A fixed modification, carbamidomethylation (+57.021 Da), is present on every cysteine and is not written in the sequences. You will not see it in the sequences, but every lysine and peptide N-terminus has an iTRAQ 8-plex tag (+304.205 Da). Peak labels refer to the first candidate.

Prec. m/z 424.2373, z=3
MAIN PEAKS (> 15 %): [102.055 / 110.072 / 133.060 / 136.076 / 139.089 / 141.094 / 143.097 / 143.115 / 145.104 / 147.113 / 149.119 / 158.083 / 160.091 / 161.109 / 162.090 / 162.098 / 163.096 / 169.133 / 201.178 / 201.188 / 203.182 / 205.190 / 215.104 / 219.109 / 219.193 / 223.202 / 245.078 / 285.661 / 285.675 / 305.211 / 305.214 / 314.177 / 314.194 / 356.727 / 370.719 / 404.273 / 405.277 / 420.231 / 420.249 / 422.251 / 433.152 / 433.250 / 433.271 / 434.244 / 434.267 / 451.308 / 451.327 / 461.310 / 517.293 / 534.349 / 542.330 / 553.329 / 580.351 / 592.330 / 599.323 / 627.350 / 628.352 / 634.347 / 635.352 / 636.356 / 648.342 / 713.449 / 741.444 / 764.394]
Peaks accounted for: 133.06 [y1 +N]; 433.27 [b1 +Q]; 627.35 [b3 +HG]; 314.18 [b3 2+]; 370.72 [b4 2+ +L]; 215.10 [y2-NH3]; 405.28 [a1]; 542.33 [a2]; 102.06 [imm. E]; 110.07 [imm. H]; 305.21 [cleaved tag]
Assignment: QHGLLGEVN
Confidence: 95%
Molecular formula: C48[13C]7H91N16[15N]O17
Precursor error: -6.5 ppm
Explained intensity: 28%
Protein: Voltage-gated hydrogen channel 1 (HVCN1, A0ABI7XUI9)

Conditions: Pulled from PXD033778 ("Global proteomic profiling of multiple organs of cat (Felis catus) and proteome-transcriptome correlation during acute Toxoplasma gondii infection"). Organism: Felis catus. Sample details: time: 7 days post-infection. The peptides come from proteins digested with trypsin. The measurements were made on TripleTOF 5600.